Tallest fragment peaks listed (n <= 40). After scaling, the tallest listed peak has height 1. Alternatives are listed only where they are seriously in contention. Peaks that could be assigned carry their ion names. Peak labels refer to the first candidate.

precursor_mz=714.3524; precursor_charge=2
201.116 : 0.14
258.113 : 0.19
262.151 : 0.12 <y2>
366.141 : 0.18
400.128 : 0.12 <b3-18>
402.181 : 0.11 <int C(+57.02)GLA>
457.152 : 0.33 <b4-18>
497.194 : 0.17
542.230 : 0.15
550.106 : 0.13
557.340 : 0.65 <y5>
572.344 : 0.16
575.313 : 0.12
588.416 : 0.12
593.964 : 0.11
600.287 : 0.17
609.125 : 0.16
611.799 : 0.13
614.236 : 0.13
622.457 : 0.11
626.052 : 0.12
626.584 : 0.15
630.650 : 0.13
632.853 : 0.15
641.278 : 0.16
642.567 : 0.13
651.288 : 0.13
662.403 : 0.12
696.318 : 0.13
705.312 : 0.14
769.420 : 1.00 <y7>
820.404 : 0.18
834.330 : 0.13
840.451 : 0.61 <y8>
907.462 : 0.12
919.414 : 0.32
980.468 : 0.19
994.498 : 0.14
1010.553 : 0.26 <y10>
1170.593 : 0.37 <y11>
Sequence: EQC(+57.02)GLAPDPVVSR, secure
Modifications: carbamidomethylation on C3
Precursor error: +1.9 ppm
Bond coverage: 6 of 12
From protein: Uncharacterized protein (TGME49_255300, S8F6K4)
Precursor neutral mass: 1426.690 Da

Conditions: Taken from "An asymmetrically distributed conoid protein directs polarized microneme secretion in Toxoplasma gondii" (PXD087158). This one is from Toxoplasma gondii ME49. Sample conditions: extract: streptavidin enrichment of biotinylated proteins, in-gel tryptic digest. Digestion was done with trypsin.